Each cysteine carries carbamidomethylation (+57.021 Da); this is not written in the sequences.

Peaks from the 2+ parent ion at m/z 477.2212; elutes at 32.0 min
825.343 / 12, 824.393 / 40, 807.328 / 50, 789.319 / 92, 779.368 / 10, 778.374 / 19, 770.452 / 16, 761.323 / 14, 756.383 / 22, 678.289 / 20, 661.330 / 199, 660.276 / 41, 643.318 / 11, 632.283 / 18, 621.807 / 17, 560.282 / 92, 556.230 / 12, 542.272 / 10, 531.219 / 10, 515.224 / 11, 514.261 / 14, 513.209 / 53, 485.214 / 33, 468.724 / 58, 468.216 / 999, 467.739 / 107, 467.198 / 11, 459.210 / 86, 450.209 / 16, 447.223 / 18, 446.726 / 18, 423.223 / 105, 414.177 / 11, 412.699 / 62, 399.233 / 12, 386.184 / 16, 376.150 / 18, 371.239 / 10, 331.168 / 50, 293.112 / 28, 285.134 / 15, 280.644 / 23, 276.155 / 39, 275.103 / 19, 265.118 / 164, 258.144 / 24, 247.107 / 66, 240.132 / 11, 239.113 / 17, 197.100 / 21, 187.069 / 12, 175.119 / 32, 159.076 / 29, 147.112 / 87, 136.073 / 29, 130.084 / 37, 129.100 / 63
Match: EYTHFEK
Conf.: near certain
Modifications: none; Molecular formula: C44H60N10O14; Monoisotopic mass: 952.4290 Da; Mass error: -1.3 ppm; Precursor neutral mass: 952.428 Da; Order not shown by the fragments: none
Ion assignments: y1 (147.112) | y2 (276.155) | y3 (423.223) | y4 (560.282) | y4²⁺ (280.644) | y5 (661.330) | y5²⁺ (331.168) | y6 (824.393) | y6²⁺ (412.699) | b2 (293.112) | b4 (531.219) | b5 (678.289) | b6 (807.328) | y1-NH3 (130.084) | y2-H2O (258.144) | y4-H2O (542.272) | y5-H2O (643.318) | b2-H2O (275.103) | b3-H2O (376.150) | b4-H2O (513.209) | b5-H2O (660.276) | b6-H2O (789.319) | a2 (265.118) | precursor-H2O²⁺ (468.216) | internal TH (239.113) | internal HF (285.134) | internal THF (386.184) | internal HFE (414.177) | internal THFE (515.224) | Imm-Y (136.073)

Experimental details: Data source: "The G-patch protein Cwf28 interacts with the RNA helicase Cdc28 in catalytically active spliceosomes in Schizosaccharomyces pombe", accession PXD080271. The analysed material came from Schizosaccharomyces pombe. Sample details: strain: h- cwf28-TAP::KanMX4; genotype: Cwf28 C-terminally TAP-tagged; material: tandem affinity purification eluate from cells; treatment: bait: Cwf28-TAP; medium: YE + 5S, 32 °C; extract: tandem affinity purification, tryptic digest. Protein cleavage by trypsin. The mass spectrometer used was LTQ Orbitrap Elite, with HCD as the fragmentation method.